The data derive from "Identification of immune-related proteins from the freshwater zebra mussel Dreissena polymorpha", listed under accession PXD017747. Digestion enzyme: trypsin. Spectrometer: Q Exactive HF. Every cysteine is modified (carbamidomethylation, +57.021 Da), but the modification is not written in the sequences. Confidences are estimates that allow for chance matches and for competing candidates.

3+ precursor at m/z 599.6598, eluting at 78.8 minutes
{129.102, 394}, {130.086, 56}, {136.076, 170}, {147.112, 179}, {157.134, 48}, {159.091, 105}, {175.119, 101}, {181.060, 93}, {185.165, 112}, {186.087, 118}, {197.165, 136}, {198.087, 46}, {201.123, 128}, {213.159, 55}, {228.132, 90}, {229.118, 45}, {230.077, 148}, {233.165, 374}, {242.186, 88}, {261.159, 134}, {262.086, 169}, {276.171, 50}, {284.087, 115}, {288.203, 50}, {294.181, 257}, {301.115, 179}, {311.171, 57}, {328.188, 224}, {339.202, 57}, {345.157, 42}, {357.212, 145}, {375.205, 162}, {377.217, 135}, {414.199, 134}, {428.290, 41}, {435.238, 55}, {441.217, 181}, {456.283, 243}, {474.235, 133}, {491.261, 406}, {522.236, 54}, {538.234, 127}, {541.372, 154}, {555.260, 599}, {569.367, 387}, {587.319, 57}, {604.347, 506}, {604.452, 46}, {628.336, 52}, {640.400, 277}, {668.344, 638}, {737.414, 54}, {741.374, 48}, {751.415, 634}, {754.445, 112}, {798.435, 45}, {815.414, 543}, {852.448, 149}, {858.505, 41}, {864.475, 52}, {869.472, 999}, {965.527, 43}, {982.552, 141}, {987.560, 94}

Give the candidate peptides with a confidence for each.
KLDVLANDLFINM[Oxidation]FK (very strong, 99%)

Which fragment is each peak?
129.102  y1-18
130.086  y1-17
147.112  y1
185.165  int(VL-28)
186.087  int(AN)
201.123  int(LD-28)
213.159  int(VL)
228.132  int(IN)
229.118  int(LD)
230.077  int(ND)
233.165  int(LF-28)
242.186  b2
261.159  int(LF)
262.086  int(NM[Oxidation])
276.171  y2-18
294.181  y2
301.115  int(AND)
328.188  int(LDV)
339.202  b3-18
357.212  b3
375.205  int(FIN)
377.217  y3-64
414.199  int(LAND)
428.290  a4
435.238  b8^2+
441.217  y3
456.283  b4
491.261  y4-64
522.236  int(FINM[Oxidation])
538.234  y4-17
541.372  a5
555.260  y4
569.367  b5
604.347  y5-64
640.400  b6
668.344  y5
737.414  b7-17
751.415  y6-64
754.445  b7
815.414  y6
852.448  b8-17
869.472  b8
965.527  b9-17
982.552  b9